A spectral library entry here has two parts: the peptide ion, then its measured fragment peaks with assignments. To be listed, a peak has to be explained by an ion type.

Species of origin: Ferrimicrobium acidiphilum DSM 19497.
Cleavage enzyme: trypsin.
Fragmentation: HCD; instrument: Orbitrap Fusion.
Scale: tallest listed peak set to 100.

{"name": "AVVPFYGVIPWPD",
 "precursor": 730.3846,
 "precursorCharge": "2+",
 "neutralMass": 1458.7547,
 "mz_values": [143.118, 171.113, 231.098, 256.146, 270.181, 284.140, 417.180, 465.214, 514.233, 564.282, 627.315, 677.369, 734.396, 833.464, 946.535, 1190.593, 1229.680],
 "intensity_values": [6, 23, 100, 9, 8, 27, 8, 5, 28, 28, 12, 54, 11, 9, 7, 7, 8],
 "assignment": ["a2", "b2", "y2", "internal-PW-CO", "b3", "internal-PW", "y3", "internal-PFYG", "y4", "internal-PFYGV", "y5", "b6", "b7", "b8", "b9", "y10", "b11"]}
Estimated confidence: confident, 99%

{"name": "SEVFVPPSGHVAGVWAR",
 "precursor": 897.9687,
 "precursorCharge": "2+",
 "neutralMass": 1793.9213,
 "mz_values": [217.082, 219.149, 247.144, 298.140, 316.150, 432.235, 435.224, 445.209, 463.219, 534.292, 544.277, 562.287, 568.802, 575.294, 608.323, 617.329, 659.361, 666.863, 758.430, 895.486, 952.512, 1039.544, 1215.633, 1216.623, 1233.646, 1332.714, 1479.781],
 "intensity_values": [6, 2, 3, 1, 19, 1, 5, 3, 17, 3, 2, 3, 4, 1, 1, 56, 2, 2, 1, 1, 1, 2, 1, 3, 100, 5, 2],
 "assignment": ["b2", "internal-VF-CO", "internal-VF", "b3-H2O", "b3", "y3", "a4", "b4-H2O", "b4", "a5", "b5-H2O", "b5", "y11²⁺", "internal-PPSGHV", "y12-H2O²⁺", "y12²⁺", "y6", "y13²⁺", "y7", "y8", "y9", "y10", "y12-H2O", "y12-NH3", "y12", "y13", "y14"]}
Estimated confidence: confident, 99%